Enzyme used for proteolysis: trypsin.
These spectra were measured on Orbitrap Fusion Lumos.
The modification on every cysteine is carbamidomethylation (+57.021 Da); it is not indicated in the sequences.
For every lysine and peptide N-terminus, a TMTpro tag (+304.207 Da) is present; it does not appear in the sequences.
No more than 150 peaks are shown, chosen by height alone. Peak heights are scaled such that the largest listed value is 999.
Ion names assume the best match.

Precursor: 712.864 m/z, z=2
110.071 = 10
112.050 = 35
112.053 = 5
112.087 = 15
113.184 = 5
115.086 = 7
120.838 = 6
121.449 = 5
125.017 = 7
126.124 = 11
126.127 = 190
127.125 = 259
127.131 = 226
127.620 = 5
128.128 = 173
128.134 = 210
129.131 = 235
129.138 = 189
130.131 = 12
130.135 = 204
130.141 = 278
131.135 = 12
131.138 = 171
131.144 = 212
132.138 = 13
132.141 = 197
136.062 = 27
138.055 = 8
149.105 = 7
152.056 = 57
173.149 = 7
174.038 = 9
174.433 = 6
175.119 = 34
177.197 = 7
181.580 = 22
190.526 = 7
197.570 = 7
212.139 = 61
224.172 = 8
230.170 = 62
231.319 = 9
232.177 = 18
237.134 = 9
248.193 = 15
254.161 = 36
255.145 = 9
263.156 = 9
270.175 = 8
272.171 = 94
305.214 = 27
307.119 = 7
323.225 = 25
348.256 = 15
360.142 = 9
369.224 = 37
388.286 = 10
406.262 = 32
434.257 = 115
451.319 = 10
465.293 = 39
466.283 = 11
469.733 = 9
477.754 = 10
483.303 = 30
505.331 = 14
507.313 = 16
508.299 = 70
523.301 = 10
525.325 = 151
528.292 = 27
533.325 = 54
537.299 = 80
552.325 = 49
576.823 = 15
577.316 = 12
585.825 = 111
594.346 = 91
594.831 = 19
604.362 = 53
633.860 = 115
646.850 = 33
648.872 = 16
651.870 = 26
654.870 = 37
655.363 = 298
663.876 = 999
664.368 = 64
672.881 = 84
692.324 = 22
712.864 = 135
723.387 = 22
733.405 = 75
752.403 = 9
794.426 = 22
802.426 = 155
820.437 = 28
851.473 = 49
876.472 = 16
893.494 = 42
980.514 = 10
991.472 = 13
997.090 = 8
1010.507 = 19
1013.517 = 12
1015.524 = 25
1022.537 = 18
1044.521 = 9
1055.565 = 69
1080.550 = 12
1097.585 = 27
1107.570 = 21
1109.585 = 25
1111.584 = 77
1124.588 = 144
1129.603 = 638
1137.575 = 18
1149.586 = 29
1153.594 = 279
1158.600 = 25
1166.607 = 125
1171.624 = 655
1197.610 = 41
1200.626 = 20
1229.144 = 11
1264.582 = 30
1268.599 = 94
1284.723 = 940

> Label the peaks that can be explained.
y(1) = 175.119 | y(2) = 272.171 | y(4) = 525.325 | y(5) = 692.324 | y(8) = 991.472 | b(1) = 434.257 | b(2) = 533.325 | b(3) = 604.362 | b(4) = 733.405 | y(2)-H2O = 254.161 | y(2)-NH3 = 255.145 | y(4)-H2O = 507.313 | y(4)-NH3 = 508.299 | y(5)-H3PO4 = 594.346 | y(6)-H3PO4 = 723.387 | y(7)-H3PO4 = 794.426 | y(8)-H3PO4 = 893.494 | b(5)-H3PO4 = 802.426 | b(7)-H3PO4^2 = 528.292 | b(8)-H3PO4^2 = 576.823 | a(1) = 406.262 | a(2) = 505.331 | precursor-H3PO4^2 = 663.876 | precursor^2 = 712.864 | immonium R-NH3 = 112.087 | cleaved tag = 305.214 | reporter = 126.124 | reporter = 126.127 | reporter = 127.125 | reporter = 127.131 | reporter = 128.128 | reporter = 128.134 | reporter = 129.131 | reporter = 129.138 | reporter = 130.131 | reporter = 130.135 | reporter = 130.141 | reporter = 131.135 | reporter = 131.138 | reporter = 131.144 | reporter = 132.138 | reporter = 132.141

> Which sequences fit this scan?
EVAES[+79.9663]PRPR
Probability: 0.99

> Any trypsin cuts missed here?
No, none.

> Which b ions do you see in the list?
b1, b2, b3 and b4.

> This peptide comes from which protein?
Pleckstrin homology-like domain family B member 1 (Phldb1, Q6PDH0), residues 487 to 495.